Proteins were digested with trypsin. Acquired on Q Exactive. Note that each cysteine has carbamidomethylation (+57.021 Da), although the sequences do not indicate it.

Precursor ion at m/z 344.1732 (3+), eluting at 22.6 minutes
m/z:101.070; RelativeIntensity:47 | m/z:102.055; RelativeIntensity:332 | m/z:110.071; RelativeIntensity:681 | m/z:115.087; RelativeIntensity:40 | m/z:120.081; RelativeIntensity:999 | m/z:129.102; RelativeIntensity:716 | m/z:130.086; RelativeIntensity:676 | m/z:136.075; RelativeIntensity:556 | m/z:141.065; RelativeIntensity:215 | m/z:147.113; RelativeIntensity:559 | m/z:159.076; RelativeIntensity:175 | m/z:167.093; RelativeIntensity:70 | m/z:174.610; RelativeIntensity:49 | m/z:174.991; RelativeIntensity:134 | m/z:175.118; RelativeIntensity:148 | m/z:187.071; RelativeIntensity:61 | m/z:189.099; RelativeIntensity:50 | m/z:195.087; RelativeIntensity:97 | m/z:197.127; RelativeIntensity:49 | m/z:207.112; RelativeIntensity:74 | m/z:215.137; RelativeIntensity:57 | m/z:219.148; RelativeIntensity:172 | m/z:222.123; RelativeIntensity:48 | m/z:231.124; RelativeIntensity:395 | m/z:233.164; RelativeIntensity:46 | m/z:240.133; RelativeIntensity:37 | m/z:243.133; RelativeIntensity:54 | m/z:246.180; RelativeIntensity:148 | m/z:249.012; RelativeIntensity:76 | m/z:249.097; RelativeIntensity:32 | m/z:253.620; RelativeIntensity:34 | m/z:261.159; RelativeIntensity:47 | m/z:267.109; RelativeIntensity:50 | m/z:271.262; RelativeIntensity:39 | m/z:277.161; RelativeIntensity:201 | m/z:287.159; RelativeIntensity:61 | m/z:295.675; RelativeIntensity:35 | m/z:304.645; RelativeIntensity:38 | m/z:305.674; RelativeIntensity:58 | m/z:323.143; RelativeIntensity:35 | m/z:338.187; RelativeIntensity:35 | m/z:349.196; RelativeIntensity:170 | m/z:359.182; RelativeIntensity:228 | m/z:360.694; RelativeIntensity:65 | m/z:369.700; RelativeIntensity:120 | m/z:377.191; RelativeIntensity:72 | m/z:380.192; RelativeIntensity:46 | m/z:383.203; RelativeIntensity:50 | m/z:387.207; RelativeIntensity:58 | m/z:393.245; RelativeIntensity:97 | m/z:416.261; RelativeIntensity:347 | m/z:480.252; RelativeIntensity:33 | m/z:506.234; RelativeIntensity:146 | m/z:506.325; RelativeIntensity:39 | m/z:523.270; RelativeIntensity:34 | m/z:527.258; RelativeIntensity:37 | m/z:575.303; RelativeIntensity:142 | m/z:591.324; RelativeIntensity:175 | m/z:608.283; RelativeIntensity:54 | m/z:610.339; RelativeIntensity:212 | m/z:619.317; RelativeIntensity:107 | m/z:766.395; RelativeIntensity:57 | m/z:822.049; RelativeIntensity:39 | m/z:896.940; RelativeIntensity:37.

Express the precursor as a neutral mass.
1029.498 Da, the result of (m/z minus 1.00728) times 3.

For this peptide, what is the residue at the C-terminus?
Arginine, symbol R.

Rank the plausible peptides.
ADAYGHGAIR
Estimated probability: 0.99

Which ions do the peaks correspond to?
110.071 imm H, 136.075 imm Y, 159.076 a2, 175.118 y1, 187.071 b2, 277.161 y5(2+), 305.674 y6(2+), 323.143 int(GHGA), 387.207 y7(2+), 416.261 y4, 610.339 y6

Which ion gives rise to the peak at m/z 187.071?
mz=187.071; ion=b2; description=the first 2 residues (AD), charge 1+

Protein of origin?
Alanine racemase (HMPREF9195_02242, A0AA87NPR5, Treponema medium), residues 39 to 48.